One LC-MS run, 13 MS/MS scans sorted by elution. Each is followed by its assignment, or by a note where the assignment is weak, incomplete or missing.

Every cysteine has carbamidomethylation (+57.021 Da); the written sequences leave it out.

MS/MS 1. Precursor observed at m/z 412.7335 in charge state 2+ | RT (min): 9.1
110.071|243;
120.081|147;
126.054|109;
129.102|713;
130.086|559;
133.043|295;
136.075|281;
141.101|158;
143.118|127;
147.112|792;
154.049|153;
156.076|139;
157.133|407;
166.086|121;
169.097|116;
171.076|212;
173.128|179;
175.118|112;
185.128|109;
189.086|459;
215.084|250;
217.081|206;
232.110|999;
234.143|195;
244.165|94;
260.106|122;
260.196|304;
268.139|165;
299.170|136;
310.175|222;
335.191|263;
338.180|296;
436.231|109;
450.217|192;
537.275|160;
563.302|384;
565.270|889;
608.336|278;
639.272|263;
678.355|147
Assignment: no peptide assigned
Measured neutral mass: 823.452 Da

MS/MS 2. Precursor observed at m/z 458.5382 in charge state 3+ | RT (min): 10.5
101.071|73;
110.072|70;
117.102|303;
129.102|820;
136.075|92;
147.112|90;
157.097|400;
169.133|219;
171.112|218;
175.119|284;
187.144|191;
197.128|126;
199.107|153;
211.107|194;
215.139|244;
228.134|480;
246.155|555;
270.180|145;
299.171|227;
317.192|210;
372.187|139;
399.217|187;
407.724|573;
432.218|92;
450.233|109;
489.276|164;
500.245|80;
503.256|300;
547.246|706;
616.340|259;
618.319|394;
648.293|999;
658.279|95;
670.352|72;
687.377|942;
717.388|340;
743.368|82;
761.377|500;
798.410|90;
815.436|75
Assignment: EEQDMAAVESHK
Est. probability: 90%
Other candidates: nothing close
Mods: none; Elemental formula: C55H88N16O23S; Mass error: -0.1 ppm; Bonds covered: 3 of 11; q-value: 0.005; Measured neutral mass: 1372.593 Da
Identified fragments: 101.07 is immonium Q, 110.07 is immonium H, 129.10 is y1-18, 147.11 is y1, 500.25 is y4, 670.35 is y6
Further peaks fit a co-eluting peptide: VQAIADAAR, 2+, precursor 457.76. Ions: 175.12 is y1, 228.13 is b2, 246.16 is y2, 299.17 is b3, 317.19 is y3, 432.22 is y4, 503.26 is y5, 616.34 is y6, 687.38 is y7, 815.44 is y8

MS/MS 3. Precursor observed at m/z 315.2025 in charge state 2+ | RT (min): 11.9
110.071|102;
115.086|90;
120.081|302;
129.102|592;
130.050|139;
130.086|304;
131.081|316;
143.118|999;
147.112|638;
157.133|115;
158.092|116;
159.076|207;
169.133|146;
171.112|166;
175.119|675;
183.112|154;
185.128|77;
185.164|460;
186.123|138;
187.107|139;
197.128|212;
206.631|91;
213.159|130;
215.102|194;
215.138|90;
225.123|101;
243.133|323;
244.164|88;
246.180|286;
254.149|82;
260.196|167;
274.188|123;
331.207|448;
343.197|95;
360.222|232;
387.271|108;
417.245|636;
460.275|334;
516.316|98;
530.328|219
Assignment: not identified
Measured neutral mass: 628.390 Da

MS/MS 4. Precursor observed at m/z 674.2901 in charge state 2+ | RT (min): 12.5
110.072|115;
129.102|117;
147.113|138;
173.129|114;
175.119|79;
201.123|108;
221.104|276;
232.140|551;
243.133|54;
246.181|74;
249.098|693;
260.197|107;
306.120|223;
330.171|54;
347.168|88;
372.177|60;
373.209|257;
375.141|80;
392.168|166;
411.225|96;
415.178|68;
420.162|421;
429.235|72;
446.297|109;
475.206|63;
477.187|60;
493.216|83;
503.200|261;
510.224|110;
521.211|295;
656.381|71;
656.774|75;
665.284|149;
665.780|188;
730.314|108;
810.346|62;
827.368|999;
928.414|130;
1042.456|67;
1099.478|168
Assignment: no peptide assigned
Measured neutral mass: 1346.566 Da

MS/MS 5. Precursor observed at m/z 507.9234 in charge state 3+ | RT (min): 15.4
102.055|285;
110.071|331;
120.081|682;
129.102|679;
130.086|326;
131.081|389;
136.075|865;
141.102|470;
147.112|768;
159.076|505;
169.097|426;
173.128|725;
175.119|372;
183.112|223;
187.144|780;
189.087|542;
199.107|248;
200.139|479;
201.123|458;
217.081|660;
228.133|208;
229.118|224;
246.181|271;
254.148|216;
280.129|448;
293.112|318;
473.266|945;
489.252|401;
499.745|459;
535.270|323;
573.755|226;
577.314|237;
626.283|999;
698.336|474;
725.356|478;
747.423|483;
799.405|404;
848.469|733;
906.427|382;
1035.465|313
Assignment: RPGDAEVVYASTEK
Est. probability: 90%
Other candidates: nothing close
Mods: none; Elemental formula: C65H104N18O24; Mass error: +0.8 ppm; Bonds covered: 5 of 13; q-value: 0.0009; Measured neutral mass: 1520.748 Da
Identified fragments: 102.06 is immonium E, 129.10 is y1-18, 130.09 is y1-17, 136.08 is immonium Y, 147.11 is y1, 535.27 is y5, 626.28 is b6, 698.34 is y6, 725.36 is b7

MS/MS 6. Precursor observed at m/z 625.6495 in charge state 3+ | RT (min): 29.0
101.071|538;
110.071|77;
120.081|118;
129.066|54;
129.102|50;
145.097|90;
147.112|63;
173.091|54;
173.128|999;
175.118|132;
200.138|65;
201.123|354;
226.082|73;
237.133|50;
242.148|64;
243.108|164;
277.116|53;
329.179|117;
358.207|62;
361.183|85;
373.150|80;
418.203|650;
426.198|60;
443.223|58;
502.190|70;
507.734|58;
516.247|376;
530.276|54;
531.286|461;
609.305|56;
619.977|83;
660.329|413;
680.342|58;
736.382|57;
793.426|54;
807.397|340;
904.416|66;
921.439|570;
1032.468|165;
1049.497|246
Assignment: QVVHVDCIMLAHNPGGK
Est. probability: 90%
Other candidates: nothing close
Mods: only the fixed ones; Elemental formula: C80H131N25O23S2; Mass error: -1.3 ppm; Bonds covered: 5 of 16; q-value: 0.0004; Measured neutral mass: 1873.927 Da
Identified fragments: 101.07 is a1, 110.07 is immonium H, 129.10 is y1-18, 147.11 is y1, 200.14 is a2, 358.21 is y4, 609.31 is y6, 619.98 is p-17(3+), 680.34 is y7, 793.43 is y8
Further peaks fit a co-eluting peptide: SLQNFEIGGER, 2+, precursor 625.31. Ions: 175.12 is y1, 201.12 is b2, 329.18 is b3, 361.18 is y3, 418.20 is y4, 443.22 is b4, 531.29 is y5, 660.33 is y6, 807.40 is y7, 921.44 is y8, 1049.50 is y9

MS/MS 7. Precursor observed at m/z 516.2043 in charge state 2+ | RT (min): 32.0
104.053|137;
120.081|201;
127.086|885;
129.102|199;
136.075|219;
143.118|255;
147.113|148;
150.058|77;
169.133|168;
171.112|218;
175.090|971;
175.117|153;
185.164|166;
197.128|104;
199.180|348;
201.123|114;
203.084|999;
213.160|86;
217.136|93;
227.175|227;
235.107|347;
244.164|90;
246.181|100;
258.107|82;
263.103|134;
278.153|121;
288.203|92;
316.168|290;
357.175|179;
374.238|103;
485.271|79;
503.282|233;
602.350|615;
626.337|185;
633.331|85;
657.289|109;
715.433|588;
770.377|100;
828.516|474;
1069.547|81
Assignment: unassigned
Measured neutral mass: 1030.394 Da

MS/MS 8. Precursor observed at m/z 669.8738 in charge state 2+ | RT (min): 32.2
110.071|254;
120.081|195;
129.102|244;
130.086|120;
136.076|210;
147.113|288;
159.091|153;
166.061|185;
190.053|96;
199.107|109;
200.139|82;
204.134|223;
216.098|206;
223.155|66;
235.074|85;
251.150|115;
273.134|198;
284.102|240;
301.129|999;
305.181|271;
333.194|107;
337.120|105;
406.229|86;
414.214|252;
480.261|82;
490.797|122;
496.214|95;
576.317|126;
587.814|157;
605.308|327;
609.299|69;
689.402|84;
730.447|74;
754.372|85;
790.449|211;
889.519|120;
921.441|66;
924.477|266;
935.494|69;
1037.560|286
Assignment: DGSVHIVNIVTGK
Est. probability: 99%
Other candidates: nothing close
Mods: none; Elemental formula: C58H99N17O19; Mass error: +2.0 ppm; Bonds covered: 7 of 12; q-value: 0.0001; Measured neutral mass: 1337.733 Da
Identified fragments: 110.07 is immonium H, 129.10 is y1-18, 130.09 is y1-17, 147.11 is y1, 204.13 is y2, 305.18 is y3, 490.80 is y9(2+), 496.21 is b5, 587.81 is b12-18(2+), 609.30 is b6, 730.45 is y7, 935.49 is b9

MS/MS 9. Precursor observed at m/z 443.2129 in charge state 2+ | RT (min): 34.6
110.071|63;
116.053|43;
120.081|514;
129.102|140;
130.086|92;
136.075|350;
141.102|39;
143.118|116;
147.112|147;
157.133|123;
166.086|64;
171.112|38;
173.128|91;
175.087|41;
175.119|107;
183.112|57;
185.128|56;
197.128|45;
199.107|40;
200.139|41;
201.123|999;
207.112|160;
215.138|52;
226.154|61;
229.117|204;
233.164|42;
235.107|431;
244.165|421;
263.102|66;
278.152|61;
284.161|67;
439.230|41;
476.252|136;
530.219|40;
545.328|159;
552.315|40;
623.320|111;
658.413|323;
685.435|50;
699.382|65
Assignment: DFFPTMK
Est. probability: 60%
Other candidates: nothing close
Measured neutral mass: 884.411 Da
Identified fragments: 120.08 is immonium F, 129.10 is y1-18, 130.09 is y1-17, 147.11 is y1, 235.11 is a2, 263.10 is b2, 278.15 is y2, 476.25 is y4, 623.32 is y5

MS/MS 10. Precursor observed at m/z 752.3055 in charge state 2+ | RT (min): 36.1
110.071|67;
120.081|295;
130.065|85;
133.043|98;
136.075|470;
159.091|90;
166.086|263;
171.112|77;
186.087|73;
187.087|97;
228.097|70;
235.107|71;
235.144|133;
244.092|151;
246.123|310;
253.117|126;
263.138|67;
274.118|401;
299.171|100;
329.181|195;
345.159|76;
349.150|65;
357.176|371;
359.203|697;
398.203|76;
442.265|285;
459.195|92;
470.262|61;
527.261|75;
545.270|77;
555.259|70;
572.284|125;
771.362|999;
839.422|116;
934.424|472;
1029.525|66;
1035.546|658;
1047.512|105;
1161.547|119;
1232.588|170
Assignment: unidentified
Measured neutral mass: 1502.596 Da

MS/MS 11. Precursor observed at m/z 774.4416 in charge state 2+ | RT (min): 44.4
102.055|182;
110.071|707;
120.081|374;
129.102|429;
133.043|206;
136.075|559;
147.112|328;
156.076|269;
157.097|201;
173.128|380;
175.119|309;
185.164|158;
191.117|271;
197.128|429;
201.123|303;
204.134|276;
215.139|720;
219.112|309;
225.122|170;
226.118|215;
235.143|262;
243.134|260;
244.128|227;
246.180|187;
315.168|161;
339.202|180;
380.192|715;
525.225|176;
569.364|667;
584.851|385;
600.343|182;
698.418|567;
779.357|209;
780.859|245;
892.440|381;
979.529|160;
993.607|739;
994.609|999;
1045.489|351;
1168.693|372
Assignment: none found
Measured neutral mass: 1546.869 Da

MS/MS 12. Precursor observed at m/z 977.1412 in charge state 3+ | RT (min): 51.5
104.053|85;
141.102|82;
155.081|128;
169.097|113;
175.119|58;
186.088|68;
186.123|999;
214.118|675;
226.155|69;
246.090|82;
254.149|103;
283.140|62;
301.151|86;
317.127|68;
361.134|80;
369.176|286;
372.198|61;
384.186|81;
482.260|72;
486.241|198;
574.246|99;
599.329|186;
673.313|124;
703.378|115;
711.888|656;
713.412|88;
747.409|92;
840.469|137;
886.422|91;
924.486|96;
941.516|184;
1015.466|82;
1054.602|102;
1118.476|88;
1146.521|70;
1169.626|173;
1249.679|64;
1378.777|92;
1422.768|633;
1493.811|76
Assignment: not identified
Measured neutral mass: 2928.402 Da

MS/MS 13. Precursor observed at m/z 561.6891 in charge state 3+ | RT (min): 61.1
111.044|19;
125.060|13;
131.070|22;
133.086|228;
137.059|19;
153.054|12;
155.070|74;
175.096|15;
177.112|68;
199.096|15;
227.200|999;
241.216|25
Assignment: none found
Measured neutral mass: 1682.045 Da

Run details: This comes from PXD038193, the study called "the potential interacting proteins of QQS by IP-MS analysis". Species sampled: Arabidopsis thaliana. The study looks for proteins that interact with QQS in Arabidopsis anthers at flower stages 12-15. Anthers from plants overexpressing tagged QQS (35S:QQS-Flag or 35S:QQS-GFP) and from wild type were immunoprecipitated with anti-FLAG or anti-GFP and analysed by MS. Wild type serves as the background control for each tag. Sample details: material: anthers; time: flower stage 12-15; genotype: wild type; extract: anti-FLAG immunoprecipitation. Digestion of the proteins employed trypsin. The instrument was LTQ, and the fragmentation method was HCD.